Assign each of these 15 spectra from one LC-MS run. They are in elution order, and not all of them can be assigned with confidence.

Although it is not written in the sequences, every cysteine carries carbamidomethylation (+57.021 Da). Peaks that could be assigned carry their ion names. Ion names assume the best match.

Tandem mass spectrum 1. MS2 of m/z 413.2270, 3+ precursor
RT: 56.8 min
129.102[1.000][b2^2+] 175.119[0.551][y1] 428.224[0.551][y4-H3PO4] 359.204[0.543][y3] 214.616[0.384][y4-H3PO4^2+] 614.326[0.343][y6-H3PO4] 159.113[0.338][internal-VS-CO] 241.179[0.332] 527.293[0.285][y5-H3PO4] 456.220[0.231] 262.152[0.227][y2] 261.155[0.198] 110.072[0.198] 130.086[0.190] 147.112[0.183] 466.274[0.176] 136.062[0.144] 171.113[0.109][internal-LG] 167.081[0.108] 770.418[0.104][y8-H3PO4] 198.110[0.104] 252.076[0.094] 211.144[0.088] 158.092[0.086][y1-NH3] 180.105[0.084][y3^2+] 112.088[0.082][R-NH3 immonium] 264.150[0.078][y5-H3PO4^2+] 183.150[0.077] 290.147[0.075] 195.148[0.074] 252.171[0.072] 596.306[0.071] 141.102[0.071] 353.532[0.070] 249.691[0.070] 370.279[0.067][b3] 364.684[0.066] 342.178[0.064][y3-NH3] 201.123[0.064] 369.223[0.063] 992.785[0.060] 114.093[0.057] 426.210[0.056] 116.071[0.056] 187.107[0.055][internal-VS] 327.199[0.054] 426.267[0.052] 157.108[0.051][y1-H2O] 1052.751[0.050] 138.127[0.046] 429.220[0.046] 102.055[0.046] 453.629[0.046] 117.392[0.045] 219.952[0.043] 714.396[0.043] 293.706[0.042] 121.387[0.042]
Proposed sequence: KKLGVSVS[Phospho]PSR (0.99)
Mods: phosphorylation on S8
Theoretical neutral mass: 1236.6591 Da
Mass error: +0.0 ppm
Protein: Zinc finger CCCH domain-containing protein 18 (ZC3H18, Q86VM9)
Observed mass: 1236.659 Da
Order not fixed by the main ion series: G4-S8

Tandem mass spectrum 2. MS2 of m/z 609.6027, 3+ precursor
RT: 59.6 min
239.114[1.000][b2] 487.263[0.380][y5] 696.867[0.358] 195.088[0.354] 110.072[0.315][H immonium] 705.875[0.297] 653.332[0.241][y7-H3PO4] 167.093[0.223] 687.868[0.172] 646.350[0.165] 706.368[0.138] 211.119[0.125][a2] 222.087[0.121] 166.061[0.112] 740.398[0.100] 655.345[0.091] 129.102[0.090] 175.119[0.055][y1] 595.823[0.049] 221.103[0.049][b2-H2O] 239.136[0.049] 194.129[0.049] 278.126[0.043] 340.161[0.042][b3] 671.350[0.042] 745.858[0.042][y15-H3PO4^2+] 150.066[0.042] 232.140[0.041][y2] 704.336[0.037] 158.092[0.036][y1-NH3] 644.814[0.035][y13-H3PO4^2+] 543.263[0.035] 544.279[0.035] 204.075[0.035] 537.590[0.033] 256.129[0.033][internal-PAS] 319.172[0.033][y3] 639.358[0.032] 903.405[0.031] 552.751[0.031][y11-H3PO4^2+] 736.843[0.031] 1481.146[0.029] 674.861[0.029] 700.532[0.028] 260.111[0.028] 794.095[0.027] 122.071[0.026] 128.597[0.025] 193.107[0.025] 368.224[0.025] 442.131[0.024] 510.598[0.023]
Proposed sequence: THTTALAGRS[Phospho]PS[Phospho]PASGR (0.85); alternatively THT[Phospho]TALAGRS[Phospho]PSPASGR (0.05)
These differ only in where the modification sits.
Mods: phosphorylation on S10 and phosphorylation on S12
Theoretical neutral mass: 1825.7873 Da
Mass error: -0.6 ppm
Protein: Serine/arginine repetitive matrix protein 2 (SRRM2, Q9UQ35)
Observed mass: 1825.786 Da
Order not fixed by the main ion series: T1-H2, T4-S12, P13-A14

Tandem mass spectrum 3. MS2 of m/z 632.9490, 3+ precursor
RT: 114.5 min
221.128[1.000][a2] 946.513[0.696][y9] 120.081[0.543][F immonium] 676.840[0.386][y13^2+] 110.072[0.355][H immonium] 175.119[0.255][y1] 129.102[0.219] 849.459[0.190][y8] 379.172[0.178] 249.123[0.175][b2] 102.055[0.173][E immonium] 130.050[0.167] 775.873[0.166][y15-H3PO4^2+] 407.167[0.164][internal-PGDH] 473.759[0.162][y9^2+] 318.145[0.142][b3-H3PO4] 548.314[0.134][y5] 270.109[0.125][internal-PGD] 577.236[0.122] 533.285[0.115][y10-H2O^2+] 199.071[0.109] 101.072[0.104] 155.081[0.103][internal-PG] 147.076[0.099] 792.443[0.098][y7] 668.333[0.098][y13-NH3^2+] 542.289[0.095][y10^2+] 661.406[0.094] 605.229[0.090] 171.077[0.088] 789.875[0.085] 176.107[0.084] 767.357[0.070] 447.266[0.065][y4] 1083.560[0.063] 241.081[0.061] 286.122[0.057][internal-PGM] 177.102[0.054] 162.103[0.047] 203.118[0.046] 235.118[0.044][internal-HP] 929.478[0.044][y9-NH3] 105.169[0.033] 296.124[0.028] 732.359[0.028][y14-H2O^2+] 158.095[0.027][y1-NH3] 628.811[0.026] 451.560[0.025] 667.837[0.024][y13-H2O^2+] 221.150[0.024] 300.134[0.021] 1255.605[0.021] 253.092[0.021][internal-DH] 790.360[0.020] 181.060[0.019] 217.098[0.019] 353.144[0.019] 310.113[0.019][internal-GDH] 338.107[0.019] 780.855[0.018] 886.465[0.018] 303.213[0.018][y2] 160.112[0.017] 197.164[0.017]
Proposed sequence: TFS[Phospho]EPGDHPGMLTSGKR (0.99)
Mods: phosphorylation on S3
Theoretical neutral mass: 1895.8237 Da
Mass error: +0.8 ppm
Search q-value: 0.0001
Protein: Uridine-cytidine kinase 1 (UCK1, Q9HA47)
Observed mass: 1895.825 Da
Order not fixed by the main ion series: T1-F2, S3-E4, P5-D7, M11-L12, S14-G15

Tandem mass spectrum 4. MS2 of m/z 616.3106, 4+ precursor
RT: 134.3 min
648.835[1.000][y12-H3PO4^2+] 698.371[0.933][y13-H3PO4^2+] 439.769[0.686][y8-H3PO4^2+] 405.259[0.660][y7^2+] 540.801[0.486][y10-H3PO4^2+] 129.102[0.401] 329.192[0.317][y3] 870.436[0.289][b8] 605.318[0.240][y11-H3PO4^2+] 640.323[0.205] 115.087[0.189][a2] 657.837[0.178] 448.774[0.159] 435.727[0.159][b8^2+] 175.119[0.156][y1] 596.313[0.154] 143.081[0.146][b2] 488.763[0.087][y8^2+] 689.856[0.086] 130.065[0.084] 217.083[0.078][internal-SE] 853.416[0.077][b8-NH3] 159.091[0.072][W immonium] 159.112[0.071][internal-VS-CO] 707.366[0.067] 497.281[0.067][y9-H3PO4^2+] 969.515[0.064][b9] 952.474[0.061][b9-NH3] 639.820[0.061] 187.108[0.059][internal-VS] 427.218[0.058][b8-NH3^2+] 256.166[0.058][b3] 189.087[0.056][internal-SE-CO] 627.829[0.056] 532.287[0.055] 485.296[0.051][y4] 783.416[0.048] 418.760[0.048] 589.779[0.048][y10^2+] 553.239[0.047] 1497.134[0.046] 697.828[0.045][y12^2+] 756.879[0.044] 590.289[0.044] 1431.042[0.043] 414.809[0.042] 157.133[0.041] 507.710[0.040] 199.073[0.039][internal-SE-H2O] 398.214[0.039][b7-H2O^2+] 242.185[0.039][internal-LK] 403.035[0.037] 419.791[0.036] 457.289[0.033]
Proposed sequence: AALKEWNGVVSESDS[Phospho]PVKRPGR (0.98)
Mods: phosphorylation on S15
Theoretical neutral mass: 2461.2115 Da
Mass error: +0.7 ppm
Protein: DNA ligase 1 (LIG1, P18858)
Observed mass: 2461.213 Da
Order not fixed by the main ion series: K4-G8, S11-E12, S13-D14, P16-K18, P20-G21

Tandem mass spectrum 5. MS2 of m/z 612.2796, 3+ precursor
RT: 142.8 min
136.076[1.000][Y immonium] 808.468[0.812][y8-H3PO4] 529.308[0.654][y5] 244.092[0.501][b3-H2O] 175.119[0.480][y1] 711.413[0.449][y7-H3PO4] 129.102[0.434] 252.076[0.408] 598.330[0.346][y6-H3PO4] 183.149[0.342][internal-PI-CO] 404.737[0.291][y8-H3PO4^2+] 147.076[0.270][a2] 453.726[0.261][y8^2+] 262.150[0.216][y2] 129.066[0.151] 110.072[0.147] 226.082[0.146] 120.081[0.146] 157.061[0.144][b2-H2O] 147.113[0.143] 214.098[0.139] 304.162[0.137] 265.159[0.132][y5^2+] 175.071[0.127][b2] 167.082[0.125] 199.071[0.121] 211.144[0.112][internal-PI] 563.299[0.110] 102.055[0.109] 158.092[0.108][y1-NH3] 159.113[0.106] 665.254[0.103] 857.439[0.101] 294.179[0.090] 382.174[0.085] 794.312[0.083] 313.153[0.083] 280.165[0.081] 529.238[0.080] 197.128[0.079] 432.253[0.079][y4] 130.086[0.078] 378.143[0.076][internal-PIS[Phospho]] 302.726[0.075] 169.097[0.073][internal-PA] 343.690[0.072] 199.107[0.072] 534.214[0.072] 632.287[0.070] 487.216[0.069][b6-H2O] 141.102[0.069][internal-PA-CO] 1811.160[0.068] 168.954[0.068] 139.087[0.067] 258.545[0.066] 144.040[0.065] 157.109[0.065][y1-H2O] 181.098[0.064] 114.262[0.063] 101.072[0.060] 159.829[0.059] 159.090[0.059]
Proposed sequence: SSSVGSSSSYPIS[Phospho]PAVSR (0.90)
Mods: phosphorylation on S13
Theoretical neutral mass: 1833.8146 Da
Mass error: +1.3 ppm
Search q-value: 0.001
Protein: Plectin (PLEC, Q15149)
Observed mass: 1833.817 Da
Order not fixed by the main ion series: S3-Y10, P11-S13, A15-V16

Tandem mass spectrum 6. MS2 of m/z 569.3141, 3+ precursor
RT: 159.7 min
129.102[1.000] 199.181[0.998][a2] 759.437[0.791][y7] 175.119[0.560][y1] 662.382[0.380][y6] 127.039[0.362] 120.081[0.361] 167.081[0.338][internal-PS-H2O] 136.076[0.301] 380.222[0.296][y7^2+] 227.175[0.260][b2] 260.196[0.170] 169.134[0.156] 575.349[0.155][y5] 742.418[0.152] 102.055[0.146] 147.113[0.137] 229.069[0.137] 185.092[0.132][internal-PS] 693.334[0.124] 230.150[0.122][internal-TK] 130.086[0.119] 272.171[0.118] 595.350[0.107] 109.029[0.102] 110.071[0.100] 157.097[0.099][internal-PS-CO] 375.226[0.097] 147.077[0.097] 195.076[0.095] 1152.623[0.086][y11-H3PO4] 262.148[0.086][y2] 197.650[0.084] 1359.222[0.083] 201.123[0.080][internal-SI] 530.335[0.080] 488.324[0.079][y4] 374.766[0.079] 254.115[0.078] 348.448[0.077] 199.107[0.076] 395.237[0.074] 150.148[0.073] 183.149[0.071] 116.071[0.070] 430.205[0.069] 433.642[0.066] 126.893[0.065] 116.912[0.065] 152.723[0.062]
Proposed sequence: IITKNS[Phospho]PLPSSIISR (0.95)
Mods: phosphorylation on S6
Theoretical neutral mass: 1704.9175 Da
Mass error: +1.7 ppm
Protein: Fanconi anemia group J protein (BRIP1, Q9BX63)
Observed mass: 1704.920 Da
Order not fixed by the main ion series: T3-L8

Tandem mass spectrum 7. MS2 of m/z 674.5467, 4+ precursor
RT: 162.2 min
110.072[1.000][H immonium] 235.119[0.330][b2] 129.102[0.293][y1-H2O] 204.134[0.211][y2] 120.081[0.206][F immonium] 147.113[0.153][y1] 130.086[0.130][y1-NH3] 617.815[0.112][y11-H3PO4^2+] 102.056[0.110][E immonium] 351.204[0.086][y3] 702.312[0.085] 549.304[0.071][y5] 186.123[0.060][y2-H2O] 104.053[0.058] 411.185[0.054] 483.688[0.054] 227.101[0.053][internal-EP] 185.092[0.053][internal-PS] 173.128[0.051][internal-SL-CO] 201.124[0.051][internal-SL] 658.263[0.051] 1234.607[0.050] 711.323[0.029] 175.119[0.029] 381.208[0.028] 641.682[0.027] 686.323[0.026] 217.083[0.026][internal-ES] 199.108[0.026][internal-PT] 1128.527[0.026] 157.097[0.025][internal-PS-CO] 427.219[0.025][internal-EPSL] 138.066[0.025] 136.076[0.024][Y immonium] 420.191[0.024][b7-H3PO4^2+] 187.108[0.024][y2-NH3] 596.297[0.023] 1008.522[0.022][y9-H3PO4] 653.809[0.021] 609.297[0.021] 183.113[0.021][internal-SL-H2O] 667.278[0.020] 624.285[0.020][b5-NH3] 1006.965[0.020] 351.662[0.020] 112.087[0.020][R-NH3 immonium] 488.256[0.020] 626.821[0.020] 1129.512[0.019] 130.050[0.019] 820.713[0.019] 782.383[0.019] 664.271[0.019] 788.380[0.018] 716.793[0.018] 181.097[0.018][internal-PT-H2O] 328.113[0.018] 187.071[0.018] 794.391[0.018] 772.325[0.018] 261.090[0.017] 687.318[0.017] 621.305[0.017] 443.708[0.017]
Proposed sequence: HPSYRS[Phospho]EPSLEPESFRS[Phospho]PTFGK (0.35); alternatively HPS[Phospho]YRSEPSLEPESFRS[Phospho]PTFGK (0.25); alternatively HPSYRS[Phospho]EPSLEPES[Phospho]FRSPTFGK (0.10); alternatively HPSYRSEPS[Phospho]LEPESFRS[Phospho]PTFGK (0.05); alternatively none of these (0.25)
These differ only in where the modification sits.
Observed mass: 2694.158 Da

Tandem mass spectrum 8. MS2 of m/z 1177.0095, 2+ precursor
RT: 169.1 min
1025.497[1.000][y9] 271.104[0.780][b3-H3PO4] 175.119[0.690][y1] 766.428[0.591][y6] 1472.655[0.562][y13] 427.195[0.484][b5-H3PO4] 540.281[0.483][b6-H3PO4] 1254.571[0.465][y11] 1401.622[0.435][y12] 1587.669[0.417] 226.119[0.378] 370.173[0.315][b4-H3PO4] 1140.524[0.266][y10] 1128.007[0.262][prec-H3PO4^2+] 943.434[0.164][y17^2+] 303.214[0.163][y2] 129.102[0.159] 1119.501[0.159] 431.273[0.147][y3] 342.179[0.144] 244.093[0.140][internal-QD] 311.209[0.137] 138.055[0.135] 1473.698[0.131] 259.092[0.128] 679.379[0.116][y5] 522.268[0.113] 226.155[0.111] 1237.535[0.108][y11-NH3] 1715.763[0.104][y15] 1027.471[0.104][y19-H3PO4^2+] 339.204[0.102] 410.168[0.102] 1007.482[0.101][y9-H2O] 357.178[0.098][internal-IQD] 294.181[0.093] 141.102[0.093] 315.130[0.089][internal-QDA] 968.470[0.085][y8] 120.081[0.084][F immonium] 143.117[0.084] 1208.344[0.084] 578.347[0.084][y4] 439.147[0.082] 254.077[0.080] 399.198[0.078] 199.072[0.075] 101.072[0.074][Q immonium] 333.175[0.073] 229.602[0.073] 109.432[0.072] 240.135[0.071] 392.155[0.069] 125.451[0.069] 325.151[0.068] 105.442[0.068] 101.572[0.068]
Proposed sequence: SNS[Phospho]VGIQDAFNDGSDSTFQKR (0.80); alternatively S[Phospho]NSVGIQDAFNDGSDSTFQKR (0.15)
These differ only in where the modification sits.
Protein: AT-rich interactive domain-containing protein 1A (ARID1A, O14497)
Observed mass: 2352.004 Da

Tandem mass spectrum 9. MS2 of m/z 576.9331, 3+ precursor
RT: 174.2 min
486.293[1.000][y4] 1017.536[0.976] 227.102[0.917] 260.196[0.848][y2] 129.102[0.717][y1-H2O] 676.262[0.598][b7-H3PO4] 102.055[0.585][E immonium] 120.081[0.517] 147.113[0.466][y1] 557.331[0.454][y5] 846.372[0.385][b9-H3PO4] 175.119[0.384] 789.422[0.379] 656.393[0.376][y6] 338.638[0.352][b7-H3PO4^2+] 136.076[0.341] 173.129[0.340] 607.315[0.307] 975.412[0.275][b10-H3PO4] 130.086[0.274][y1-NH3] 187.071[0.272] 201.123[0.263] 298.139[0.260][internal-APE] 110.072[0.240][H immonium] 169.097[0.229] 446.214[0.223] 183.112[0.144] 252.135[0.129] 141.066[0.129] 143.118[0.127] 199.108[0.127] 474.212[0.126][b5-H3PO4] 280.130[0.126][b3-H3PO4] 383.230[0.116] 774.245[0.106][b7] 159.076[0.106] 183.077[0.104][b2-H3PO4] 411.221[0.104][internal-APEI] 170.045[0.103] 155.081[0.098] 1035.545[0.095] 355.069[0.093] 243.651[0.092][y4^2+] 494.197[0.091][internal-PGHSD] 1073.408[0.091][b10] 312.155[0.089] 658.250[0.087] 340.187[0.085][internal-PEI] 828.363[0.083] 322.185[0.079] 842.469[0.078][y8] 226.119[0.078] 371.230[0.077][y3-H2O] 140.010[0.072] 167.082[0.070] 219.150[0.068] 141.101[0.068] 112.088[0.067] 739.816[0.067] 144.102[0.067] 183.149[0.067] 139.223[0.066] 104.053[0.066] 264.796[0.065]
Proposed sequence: [Acetyl]-AS[Phospho]PGHSDLGEVAPEIK (0.98)
Mods: acetylation on the N-terminus and phosphorylation on S2
Theoretical neutral mass: 1727.7767 Da
Mass error: +0.4 ppm
Protein: Isoform 2 of Up-regulator of cell proliferation (URGCP, Q8TCY9-2)
Observed mass: 1727.777 Da
Order not fixed by the main ion series: A1-D7, G9-E10, P13-E14

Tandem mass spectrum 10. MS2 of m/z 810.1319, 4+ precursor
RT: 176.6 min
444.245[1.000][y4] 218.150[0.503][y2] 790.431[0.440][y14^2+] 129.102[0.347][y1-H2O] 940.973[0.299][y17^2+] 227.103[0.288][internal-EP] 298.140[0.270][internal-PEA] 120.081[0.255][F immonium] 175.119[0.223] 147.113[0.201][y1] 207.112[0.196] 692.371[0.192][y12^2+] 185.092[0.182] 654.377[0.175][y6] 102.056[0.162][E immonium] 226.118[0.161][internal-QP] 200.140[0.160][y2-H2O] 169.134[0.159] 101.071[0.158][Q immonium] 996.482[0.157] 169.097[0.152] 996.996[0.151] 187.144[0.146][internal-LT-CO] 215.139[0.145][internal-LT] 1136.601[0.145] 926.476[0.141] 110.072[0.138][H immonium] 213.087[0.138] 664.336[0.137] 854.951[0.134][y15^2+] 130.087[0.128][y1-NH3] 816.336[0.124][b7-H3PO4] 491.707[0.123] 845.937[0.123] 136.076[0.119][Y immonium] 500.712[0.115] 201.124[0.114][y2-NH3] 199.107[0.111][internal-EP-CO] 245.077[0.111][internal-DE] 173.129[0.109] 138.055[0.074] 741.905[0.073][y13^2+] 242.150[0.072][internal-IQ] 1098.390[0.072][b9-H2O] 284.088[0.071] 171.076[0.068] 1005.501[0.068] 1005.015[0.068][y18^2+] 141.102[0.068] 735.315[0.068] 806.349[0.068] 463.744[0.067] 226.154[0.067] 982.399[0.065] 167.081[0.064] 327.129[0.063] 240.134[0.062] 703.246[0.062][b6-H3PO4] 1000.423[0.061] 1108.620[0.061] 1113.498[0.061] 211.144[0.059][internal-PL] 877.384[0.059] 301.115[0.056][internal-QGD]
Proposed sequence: S[Phospho]FSM[Oxidation]HDLTTIQGDEPVGQRPYQPLPEAK (0.50); alternatively SFS[Phospho]M[Oxidation]HDLTTIQGDEPVGQRPYQPLPEAK (0.35); alternatively none of these (0.15)
These differ only in where the modification sits.
Protein: Receptor expression-enhancing protein 3 (REEP3, Q6NUK4)
Observed mass: 3236.498 Da

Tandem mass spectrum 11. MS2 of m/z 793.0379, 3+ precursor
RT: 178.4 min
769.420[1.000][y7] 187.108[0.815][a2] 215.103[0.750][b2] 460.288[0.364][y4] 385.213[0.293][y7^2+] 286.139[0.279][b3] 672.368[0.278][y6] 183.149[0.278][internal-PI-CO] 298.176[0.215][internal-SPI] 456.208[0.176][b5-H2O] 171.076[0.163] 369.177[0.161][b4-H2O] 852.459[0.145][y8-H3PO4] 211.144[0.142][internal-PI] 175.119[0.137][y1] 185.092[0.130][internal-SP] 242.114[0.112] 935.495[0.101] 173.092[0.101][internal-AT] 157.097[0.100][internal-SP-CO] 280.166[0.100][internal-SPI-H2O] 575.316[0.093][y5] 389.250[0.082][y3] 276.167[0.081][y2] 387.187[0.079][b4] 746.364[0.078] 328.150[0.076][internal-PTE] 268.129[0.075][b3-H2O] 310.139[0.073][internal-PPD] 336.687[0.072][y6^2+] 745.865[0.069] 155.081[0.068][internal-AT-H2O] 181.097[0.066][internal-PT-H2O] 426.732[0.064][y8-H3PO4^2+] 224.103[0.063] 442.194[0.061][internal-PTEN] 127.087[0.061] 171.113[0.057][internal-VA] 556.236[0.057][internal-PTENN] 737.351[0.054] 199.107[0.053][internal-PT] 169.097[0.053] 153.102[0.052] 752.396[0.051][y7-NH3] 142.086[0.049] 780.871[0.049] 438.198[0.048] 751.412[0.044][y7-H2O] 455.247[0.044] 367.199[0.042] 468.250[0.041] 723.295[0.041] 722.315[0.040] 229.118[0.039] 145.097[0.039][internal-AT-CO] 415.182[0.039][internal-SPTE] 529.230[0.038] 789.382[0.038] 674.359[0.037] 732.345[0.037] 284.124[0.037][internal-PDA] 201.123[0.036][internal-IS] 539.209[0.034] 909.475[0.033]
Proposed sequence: DVATSPISPTENNTT[Phospho]PPDALTR (0.90)
Mods: phosphorylation on T15
Theoretical neutral mass: 2376.0846 Da
Mass error: +3.0 ppm
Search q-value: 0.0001
Protein: Serine/threonine-protein kinase PAK 1 (PAK1, Q13153)
Observed mass: 2376.092 Da
Order not fixed by the main ion series: D1-V2, S5-T15

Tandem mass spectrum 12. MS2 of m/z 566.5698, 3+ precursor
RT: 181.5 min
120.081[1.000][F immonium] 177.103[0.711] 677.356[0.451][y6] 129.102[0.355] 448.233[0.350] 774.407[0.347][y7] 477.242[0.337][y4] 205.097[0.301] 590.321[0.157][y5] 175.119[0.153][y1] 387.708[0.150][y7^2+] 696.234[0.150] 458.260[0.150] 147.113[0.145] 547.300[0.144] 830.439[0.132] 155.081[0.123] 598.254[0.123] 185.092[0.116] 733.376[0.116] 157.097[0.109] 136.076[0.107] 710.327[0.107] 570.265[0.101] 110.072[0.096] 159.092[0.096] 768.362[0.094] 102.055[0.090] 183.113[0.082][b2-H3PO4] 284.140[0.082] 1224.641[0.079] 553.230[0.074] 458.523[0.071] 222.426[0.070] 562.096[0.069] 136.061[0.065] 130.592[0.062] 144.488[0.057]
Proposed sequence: LS[Phospho]NGSFS[Phospho]APSLTNSR (0.40); alternatively LS[Phospho]NGS[Phospho]FSAPSLTNSR (0.30); alternatively LSNGS[Phospho]FS[Phospho]APSLTNSR (0.20)
These differ only in where the modification sits.
Protein: Serine/threonine-protein kinase D3 (PRKD3, O94806)
Observed mass: 1696.688 Da

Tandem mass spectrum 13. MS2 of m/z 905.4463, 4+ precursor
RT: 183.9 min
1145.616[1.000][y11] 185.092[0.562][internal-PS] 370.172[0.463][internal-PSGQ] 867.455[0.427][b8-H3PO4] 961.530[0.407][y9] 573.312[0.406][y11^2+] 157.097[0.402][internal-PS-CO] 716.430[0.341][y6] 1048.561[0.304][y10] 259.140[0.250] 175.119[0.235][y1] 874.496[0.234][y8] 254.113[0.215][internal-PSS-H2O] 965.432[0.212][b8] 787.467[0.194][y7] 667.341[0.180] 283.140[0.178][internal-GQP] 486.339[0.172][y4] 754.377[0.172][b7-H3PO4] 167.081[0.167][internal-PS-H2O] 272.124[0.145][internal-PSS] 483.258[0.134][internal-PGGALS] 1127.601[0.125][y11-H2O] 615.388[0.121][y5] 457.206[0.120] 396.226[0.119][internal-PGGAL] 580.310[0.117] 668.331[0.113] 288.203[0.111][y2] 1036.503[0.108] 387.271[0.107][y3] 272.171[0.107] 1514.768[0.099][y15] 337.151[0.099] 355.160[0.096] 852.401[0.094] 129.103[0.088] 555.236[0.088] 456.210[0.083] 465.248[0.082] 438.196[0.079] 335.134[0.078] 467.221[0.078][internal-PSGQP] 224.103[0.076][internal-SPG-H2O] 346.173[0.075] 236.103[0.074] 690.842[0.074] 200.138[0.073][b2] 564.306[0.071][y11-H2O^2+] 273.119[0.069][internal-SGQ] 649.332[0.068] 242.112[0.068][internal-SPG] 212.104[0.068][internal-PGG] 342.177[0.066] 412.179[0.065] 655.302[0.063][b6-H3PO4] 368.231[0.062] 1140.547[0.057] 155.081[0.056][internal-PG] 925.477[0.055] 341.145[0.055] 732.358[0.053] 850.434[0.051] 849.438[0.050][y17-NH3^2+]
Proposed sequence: AKS[Phospho]QEEVLPSSTTPSPGGALSPSGQPSSSATEVVLR (0.90)
Mods: phosphorylation on S3
Theoretical neutral mass: 3617.7462 Da
Mass error: +2.7 ppm
Protein: Bridging integrator 2 (BIN2, Q9UBW5)
Observed mass: 3617.756 Da
Order not fixed by the main ion series: A1-K2, S3-L8, P9-S21, P22-Q25

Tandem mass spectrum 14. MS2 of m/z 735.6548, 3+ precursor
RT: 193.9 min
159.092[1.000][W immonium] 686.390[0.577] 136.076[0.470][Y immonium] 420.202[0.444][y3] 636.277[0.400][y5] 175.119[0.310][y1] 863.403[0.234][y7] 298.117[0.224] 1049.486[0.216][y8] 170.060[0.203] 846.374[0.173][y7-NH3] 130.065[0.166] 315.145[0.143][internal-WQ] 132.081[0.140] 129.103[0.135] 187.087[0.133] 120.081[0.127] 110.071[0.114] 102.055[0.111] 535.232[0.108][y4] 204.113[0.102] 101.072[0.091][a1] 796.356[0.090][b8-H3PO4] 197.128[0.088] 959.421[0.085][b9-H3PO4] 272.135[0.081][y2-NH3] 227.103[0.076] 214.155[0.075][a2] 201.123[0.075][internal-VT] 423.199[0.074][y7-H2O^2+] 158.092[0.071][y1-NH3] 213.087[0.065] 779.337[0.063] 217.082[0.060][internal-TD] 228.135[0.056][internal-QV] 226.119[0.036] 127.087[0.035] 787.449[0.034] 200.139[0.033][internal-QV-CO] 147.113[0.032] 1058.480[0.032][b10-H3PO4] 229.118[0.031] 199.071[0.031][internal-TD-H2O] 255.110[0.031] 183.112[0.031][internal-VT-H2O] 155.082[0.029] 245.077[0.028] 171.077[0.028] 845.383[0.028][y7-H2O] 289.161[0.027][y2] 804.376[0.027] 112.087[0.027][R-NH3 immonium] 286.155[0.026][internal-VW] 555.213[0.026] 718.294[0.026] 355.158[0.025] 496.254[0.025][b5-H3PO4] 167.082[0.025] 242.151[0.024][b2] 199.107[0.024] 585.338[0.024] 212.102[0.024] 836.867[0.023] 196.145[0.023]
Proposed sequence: QIANS[Phospho]QDGYVWQVTDMNR (0.99)
Mods: phosphorylation on S5
Theoretical neutral mass: 2203.9358 Da
Mass error: +3.1 ppm
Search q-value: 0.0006
Protein: RNA-binding protein RO60 (RO60, P10155)
Observed mass: 2203.943 Da
Order not fixed by the main ion series: Q1-I2, A3-V10, Q12-V13

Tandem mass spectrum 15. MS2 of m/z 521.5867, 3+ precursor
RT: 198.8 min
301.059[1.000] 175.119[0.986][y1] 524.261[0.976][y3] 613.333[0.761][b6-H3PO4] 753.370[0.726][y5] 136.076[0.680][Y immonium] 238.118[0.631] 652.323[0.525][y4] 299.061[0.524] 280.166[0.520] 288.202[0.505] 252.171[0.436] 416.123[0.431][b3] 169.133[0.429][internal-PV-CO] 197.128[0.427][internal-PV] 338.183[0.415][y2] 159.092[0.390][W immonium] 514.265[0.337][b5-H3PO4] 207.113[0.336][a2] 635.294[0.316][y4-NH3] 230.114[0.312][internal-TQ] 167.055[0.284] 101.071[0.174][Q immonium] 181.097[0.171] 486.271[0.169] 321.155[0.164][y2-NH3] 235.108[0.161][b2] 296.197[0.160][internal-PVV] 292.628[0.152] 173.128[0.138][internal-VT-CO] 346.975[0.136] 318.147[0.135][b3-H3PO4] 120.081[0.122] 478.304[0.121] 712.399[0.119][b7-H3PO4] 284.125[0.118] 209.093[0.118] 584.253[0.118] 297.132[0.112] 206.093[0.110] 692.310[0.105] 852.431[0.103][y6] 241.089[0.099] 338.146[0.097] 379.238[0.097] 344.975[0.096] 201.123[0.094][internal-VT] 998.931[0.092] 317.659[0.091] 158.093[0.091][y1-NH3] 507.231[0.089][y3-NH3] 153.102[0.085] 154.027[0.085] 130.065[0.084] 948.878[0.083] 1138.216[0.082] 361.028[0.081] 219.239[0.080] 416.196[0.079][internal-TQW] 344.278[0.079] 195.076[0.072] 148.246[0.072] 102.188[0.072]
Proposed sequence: AYT[Phospho]PVVVTQWYR (0.99)
Mods: phosphorylation on T3
Theoretical neutral mass: 1561.7330 Da
Mass error: +3.3 ppm
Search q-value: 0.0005
Protein: Cyclin-dependent kinase 11A (CDK11A, Q9UQ88)
Observed mass: 1561.738 Da
Order not fixed by the main ion series: A1-Y2, P4-V6

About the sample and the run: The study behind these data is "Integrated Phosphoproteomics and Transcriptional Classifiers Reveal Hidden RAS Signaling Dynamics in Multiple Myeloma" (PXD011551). The specimen is from Homo sapiens. Sample details: health: multiple myeloma; strain: MM.1S; extract: phosphopeptide enrichment (Fe3+-IMAC). Proteolytic enzyme: trypsin. Mass spectrometer Q Exactive Plus, fragmentation HCD.